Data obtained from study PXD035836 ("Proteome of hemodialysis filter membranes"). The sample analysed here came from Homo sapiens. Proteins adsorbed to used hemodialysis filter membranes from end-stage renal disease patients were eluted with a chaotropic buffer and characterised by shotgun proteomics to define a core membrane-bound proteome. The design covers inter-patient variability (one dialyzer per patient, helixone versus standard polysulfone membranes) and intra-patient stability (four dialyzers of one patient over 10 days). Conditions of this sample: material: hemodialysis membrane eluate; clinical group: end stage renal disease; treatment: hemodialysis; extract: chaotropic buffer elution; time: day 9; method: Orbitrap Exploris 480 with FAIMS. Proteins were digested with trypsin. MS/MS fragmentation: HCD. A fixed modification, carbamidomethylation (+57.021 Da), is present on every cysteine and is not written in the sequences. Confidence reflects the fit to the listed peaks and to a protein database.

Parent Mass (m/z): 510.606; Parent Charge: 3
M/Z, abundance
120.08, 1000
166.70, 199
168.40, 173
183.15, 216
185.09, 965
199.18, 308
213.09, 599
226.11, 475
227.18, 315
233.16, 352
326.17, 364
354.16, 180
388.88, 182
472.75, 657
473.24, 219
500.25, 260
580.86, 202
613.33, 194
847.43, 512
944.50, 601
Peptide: DPILFPSFIHSQ(deam)K
Conf.: fairly confident, 90%
Modifications: deamidation on Q12 | Backbone bonds with an ion: 6 of 12 | From protein: Catalase (CAT, P04040) | Organism: Homo sapiens | Observed mass: 1528.796 Da | Stretches of unproven order: D1-P2, L4-F5, S7-F8, H10-K13
Annotated peaks: 120.08 -> Imm-F; 185.09 -> a2; 472.75 -> y8++; 944.50 -> y8; 213.09 -> b2; 847.43 -> y7; 326.17 -> b3; 227.18 -> IL internal; 199.18 -> IL-CO internal; 500.25 -> y4; 613.33 -> y5